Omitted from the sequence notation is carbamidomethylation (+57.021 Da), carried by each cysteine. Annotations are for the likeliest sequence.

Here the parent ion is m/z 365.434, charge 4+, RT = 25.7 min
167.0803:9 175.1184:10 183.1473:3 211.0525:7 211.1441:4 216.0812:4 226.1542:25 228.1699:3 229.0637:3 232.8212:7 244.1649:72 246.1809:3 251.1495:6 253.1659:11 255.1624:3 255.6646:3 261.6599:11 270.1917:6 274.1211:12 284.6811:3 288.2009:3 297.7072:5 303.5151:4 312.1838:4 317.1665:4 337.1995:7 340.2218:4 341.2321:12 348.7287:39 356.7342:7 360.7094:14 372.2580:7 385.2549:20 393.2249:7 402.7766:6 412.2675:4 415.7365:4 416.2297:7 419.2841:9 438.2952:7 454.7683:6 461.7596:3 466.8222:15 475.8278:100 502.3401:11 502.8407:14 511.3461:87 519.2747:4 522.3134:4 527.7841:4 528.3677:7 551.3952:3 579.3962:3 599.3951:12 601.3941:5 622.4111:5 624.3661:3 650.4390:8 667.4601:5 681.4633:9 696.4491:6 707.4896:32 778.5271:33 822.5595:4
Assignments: 244.1649 -> y2; 599.3951 -> y5; 696.4491 -> y6; 348.7287 -> y6(2+); 232.8212 -> y6(3+); 527.7841 -> y9(2+); 274.1211 -> b2; 226.1542 -> y2-H2O; 461.7596 -> y8-H2O(2+); 519.2747 -> y9-NH3(2+)
Ranked matches:
  ICMNEDPAKRPK, probability 0.98
Monoisotopic mass: 1457.7119 Da; Explained intensity: 24%; Bonds covered: 5 of 11; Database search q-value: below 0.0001

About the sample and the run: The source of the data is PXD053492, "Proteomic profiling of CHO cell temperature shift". Source species: Cricetulus griseus. Recorded for this sample: strain: CHO-K1 (monoclonal antibody producing); material: cells; medium: SFM-II; treatment: 37 °C (no shift). Peptides were produced with trypsin as the protease. MS instrument: Orbitrap Eclipse | fragmentation: HCD.